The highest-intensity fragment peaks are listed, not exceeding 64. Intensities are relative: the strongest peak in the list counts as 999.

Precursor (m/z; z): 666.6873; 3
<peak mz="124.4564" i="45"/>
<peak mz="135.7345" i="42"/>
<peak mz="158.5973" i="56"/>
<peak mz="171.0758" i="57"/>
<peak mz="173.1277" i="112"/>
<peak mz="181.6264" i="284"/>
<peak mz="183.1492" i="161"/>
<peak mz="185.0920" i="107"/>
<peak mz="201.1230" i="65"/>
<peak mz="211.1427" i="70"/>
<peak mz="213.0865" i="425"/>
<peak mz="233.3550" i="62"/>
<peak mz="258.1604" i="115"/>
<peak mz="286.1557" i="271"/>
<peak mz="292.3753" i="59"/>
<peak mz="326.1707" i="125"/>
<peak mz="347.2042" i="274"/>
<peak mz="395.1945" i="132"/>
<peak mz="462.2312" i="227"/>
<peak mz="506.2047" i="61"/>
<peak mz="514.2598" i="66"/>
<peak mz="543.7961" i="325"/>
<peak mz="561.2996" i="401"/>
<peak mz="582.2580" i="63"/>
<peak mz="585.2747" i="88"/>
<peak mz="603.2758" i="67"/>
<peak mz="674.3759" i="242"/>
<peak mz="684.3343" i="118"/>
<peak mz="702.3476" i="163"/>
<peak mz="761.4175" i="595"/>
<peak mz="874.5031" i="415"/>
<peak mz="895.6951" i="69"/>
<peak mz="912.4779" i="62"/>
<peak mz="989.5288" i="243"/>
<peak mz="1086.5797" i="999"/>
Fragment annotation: y3 +ATR = 347.2042; y4 +D = 462.2312; y5 +V = 561.2996; y7 +SL = 761.4175; y8 +I = 874.5031; y9 +D = 989.5288; y10 +P = 1086.5797; y10²⁺ = 543.7961; b2 +VW = 286.1557; b6 = 702.3476; b8 +PI = 912.4779; b6-H2O = 684.3343; a2 = 258.1604; internal-IS-CO = 173.1277; internal-PI-CO = 183.1492; internal-PD-CO = 185.0920; internal-IS = 201.1230; internal-PI = 211.1427; internal-PD = 213.0865; internal-IPD = 326.1707
Best candidate: VWVSTEPIPDISLVDATR
Reliability: 0.99
Monoisotopic mass: 1997.0470 Da; Error: -3.4 ppm; Share of listed intensity explained: 79%; Bonds covered: 9 of 17; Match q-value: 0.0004; Species: Arabidopsis thaliana; Precursor neutral mass: 1997.040 Da; Order not shown by the fragments: V1-W2, V3-E6, P7-I8, S12-L13, A16-R18

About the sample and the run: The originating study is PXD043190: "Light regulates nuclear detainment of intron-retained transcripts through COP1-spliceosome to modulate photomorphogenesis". The sample under study is from Arabidopsis thaliana. The study asks how light and the E3 ligase COP1 control intron retention and nuclear detainment of intron-retained transcripts through the spliceosome during Arabidopsis seedling photomorphogenesis. For this proteomics part, tagged dominant cop1-6 suppressor proteins (DCS1–DCS6) were immunoprecipitated from overexpression lines, and co-purified proteins were identified to define the DCS interactomes and their links to the spliceosome. Experimental condition: genotype: DCS2 overexpression (YFP tag); treatment: immunoprecipitation bait DCS2 (YFP tag). Digest: trypsin. Instrument: Orbitrap Fusion (fragmentation by HCD).